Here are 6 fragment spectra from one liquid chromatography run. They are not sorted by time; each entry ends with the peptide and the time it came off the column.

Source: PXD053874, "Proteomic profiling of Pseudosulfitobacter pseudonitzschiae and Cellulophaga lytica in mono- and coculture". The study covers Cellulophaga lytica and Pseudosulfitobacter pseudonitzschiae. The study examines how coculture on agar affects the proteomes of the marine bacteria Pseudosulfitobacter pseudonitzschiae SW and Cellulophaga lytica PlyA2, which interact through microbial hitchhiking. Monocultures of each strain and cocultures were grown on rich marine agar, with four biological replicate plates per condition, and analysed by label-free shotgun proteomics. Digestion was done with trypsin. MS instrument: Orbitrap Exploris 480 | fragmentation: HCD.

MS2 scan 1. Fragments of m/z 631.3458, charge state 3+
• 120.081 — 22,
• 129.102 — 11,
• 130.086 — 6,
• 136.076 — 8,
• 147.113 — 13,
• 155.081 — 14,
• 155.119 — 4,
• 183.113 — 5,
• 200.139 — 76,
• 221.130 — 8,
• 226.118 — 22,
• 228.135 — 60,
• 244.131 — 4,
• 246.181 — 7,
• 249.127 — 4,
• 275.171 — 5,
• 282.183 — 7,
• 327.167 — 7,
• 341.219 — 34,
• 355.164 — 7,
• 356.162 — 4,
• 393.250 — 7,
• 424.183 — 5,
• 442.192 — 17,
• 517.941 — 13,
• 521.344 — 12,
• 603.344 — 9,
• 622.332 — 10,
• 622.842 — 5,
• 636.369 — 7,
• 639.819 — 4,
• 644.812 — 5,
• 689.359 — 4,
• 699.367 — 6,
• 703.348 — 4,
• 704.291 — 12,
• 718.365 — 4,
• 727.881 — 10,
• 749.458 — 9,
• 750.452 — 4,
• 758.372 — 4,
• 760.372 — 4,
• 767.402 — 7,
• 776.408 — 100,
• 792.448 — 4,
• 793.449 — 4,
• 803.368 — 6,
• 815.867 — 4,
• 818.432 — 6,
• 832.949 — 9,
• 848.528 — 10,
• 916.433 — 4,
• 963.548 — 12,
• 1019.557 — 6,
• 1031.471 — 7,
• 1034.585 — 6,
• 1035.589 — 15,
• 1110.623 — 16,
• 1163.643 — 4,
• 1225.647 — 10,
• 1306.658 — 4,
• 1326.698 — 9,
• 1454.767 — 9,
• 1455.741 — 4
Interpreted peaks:
147.113 → y1 +K
246.181 → y2 +V
393.250 → y3 +F
521.344 → y4 +K
636.369 → y5 +D
749.458 → y6 +I
848.528 → y7 +V
963.548 → y8 +D
1110.623 → y9 +F
1225.647 → y10 +D
1326.698 → y11 +T
699.367 → y12++ +A
1454.767 → y13 +G
727.881 → y13++
776.408 → y14++ +P
517.941 → y14+++
832.949 → y15++ +I
228.135 → b2 +NL
341.219 → b3 +I
129.102 → y1-H2O
130.086 → y1-NH3
767.402 → y14-H2O++
200.139 → a2
155.081 → internal PG
226.118 → internal PGA
244.131 → internal DK
327.167 → internal PGAT
442.192 → internal PGATD
120.081 → imm(F)
Hits:
  NLIPGATDFDVIDKFVK (prob. 0.99)
Elution time: 43.0 minutes

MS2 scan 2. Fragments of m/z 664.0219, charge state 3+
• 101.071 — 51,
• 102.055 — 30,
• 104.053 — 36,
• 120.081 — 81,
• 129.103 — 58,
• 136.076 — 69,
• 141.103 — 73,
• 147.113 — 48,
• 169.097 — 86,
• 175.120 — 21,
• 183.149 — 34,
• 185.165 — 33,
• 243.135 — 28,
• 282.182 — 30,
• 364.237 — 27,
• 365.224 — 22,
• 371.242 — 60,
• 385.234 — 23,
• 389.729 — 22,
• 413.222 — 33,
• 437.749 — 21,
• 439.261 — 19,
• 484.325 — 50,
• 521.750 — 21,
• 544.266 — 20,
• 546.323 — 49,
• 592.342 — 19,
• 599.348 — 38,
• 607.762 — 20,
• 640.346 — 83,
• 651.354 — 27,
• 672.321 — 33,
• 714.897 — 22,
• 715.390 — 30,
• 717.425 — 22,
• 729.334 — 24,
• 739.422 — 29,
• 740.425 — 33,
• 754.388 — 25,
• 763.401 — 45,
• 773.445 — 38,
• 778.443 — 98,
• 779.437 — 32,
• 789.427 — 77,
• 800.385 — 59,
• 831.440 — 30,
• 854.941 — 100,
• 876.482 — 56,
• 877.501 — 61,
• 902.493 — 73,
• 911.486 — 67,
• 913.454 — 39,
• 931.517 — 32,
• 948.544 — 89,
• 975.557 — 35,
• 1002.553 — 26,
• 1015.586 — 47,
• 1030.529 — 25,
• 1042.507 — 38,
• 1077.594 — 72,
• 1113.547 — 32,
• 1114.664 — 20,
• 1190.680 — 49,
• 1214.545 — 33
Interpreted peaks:
147.113 → y1 +K
365.224 → y3 +AF
778.443 → y7
389.729 → y7++
439.261 → y8++ +V
948.544 → y9 +A
1077.594 → y10 +E
1190.680 → y11 +L
789.427 → y14++ +MQQ
854.941 → y15++ +M
911.486 → y16++ +I
640.346 → y17+++ +P
169.097 → b2 +AP
282.182 → b3 +I
413.222 → b4 +M
544.266 → b5 +M
672.321 → b6 +Q
800.385 → b7 +Q
913.454 → b8 +L
1042.507 → b9 +E
1113.547 → b10 +A
129.103 → y1-H2O
931.517 → y9-NH3
651.354 → y12-NH3++
714.897 → y13-H2O++
715.390 → y13-NH3++
902.493 → y16-H2O++
141.103 → a2
243.135 → internal LE
101.071 → imm(Q)
102.055 → imm(E)
104.053 → imm(M)
120.081 → imm(F)
Hits:
  APIMMQQLEAVLGKDAFK (prob. 0.98)
Elution time: 46.7 minutes

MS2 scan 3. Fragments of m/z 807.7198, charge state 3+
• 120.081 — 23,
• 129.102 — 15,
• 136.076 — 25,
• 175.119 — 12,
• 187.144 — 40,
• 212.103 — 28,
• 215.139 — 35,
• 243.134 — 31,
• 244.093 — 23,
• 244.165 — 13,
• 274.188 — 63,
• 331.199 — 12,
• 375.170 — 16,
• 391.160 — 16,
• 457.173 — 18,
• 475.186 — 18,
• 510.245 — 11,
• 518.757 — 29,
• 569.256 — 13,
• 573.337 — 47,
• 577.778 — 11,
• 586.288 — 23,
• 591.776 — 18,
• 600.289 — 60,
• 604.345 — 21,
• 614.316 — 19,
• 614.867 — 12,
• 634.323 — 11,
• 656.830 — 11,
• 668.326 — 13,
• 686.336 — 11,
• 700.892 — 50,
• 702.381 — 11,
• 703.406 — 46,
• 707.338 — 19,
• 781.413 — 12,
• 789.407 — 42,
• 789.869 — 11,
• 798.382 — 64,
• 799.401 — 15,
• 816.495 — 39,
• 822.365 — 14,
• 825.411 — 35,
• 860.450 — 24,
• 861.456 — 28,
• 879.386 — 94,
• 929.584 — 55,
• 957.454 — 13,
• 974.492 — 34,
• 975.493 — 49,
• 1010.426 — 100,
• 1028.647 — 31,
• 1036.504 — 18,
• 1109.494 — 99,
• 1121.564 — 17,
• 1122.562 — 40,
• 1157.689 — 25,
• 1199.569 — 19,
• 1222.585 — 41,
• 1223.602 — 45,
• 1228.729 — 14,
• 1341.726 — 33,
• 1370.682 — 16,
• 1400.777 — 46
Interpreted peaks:
244.165 → y2 +PK
331.199 → y3 +S
707.338 → y6 +FND
822.365 → y7 +D
879.386 → y8 +G
1010.426 → y9 +M
1109.494 → y10 +V
1222.585 → y11 +I
243.134 → b2 +IE
614.316 → b5 +EKN
825.411 → b7 +PN
1036.504 → b9 +PN
518.757 → b9++
1199.569 → b10 +Y
600.289 → b10++
656.830 → b11++ +I
129.102 → y1-H2O
789.869 → y14-H2O++
510.245 → b9-NH3++
591.776 → b10-NH3++
215.139 → a2
375.170 → internal PNY
120.081 → imm(F)
136.076 → imm(Y)
Hits:
  IEEKNPNPNYIVMGDFNDSPK (prob. 0.99)
Likely also present: QDFTFNASEPSTLR (2+, m/z 806.89): y1 175.119, b2 244.093, b3 391.160, y5 573.337, y6 702.381, y7 789.407, y8 860.450, y9 974.492, y10 1121.564
Elution time: 29.1 minutes

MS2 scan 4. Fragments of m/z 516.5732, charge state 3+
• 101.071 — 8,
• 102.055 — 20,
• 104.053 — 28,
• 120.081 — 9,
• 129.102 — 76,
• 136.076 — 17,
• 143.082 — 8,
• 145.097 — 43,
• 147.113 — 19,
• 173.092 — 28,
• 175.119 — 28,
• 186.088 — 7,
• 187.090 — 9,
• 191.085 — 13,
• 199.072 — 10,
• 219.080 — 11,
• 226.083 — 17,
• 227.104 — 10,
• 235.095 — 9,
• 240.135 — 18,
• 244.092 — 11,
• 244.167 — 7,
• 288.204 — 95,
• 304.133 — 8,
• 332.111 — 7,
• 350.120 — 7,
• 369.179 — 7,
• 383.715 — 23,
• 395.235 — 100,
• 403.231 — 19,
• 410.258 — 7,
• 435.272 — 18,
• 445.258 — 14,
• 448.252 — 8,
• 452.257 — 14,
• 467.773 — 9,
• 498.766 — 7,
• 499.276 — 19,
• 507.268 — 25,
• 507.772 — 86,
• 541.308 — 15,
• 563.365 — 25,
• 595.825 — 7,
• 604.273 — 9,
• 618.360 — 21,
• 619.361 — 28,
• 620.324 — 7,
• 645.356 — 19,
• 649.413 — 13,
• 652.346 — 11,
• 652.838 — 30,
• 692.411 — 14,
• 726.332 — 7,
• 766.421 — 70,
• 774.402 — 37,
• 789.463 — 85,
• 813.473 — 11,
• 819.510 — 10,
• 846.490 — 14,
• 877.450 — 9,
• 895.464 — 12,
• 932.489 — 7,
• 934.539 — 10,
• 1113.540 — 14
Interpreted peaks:
147.113 → y1 +K
541.308 → y5
766.421 → y7 +PQ
383.715 → y7++
895.464 → y8 +E
1113.540 → y10 +SM
173.092 → b2 +TA
304.133 → b3 +M
129.102 → y1-H2O
652.346 → y6-NH3
877.450 → y8-H2O
145.097 → a2
332.111 → internal MMS-H2O
350.120 → internal MMS
101.071 → imm(Q)
102.055 → imm(E)
104.053 → imm(M)
Hits:
  TAMMSMEPQTGHVK (prob. 0.99)
Elution time: 18.2 minutes

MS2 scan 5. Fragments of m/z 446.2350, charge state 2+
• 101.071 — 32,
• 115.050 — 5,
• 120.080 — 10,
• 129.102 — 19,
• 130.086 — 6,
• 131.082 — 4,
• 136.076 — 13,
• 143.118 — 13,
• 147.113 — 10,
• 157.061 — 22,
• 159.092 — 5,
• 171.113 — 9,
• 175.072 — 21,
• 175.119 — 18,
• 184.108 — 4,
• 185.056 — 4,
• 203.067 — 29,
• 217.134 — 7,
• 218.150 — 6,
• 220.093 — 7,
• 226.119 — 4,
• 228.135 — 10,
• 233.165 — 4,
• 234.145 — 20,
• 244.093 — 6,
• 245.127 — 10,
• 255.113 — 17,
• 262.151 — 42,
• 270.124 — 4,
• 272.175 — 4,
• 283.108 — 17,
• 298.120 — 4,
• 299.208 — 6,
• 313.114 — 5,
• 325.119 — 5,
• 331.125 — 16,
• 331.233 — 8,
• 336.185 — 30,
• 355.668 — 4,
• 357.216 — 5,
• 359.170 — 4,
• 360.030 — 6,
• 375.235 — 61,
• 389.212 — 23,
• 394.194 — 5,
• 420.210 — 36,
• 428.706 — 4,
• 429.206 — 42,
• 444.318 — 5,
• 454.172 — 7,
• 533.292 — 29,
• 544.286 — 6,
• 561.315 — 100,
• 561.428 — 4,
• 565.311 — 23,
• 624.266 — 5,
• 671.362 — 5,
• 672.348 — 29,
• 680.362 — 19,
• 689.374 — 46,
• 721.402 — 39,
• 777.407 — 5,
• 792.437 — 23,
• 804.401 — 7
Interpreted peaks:
147.113 → y1 +K
234.145 → y2 +S
420.210 → y4 +GE
533.292 → y5 +I
680.362 → y6 +F
777.407 → y7 +P
389.212 → y7++
359.170 → b3 +NPF
129.102 → y1-H2O
130.086 → y1-NH3
184.108 → a2
120.080 → imm(F)
Hits:
  NPFIGESK (prob. 0.99)
Likely also present: SDQWISR (2+, m/z 446.22): y1 175.119, b2 203.067, y2 262.151, b3 331.125, y3 375.235, y4 561.315, y5 689.374, y6 804.401
Elution time: 18.3 minutes

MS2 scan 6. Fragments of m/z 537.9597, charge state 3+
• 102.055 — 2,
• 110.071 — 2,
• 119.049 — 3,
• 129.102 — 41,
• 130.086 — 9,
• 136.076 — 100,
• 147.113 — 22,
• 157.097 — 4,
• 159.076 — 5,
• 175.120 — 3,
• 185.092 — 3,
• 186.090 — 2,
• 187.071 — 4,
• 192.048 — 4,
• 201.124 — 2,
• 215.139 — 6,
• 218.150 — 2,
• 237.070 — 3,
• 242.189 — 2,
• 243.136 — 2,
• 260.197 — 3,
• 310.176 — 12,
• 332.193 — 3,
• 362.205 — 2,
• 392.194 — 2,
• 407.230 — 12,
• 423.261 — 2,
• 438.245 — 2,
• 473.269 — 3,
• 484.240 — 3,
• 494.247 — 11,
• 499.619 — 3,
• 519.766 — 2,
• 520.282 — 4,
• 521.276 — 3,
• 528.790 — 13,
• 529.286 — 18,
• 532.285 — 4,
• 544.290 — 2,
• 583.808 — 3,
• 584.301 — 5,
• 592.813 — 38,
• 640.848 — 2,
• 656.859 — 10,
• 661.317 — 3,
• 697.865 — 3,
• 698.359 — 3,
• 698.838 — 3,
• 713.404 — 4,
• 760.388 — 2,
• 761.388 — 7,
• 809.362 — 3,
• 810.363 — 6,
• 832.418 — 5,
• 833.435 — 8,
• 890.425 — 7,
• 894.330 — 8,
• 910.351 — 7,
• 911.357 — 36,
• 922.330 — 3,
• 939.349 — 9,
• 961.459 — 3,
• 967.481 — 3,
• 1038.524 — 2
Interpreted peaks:
147.113 → y1 +K
218.150 → y2 +A
332.193 → y3 +N
544.290 → y9++
592.813 → y10++ +P
656.859 → y11++ +K
713.404 → y12++ +L
499.619 → y13+++ +A
187.071 → b2 +DA
438.245 → b8++
640.848 → b11++ +ELY
697.865 → b12++ +N
129.102 → y1-H2O
130.086 → y1-NH3
201.124 → y2-NH3
583.808 → y10-H2O++
584.301 → y10-NH3++
159.076 → a2
532.285 → precursor-NH3+++
215.139 → internal EL-CO
242.189 → internal LK
243.136 → internal EL
102.055 → imm(E)
110.071 → imm(H)
136.076 → imm(Y)
Hits:
  DALKPHRGELYNAK (prob. 0.99)
Elution time: 10.5 minutes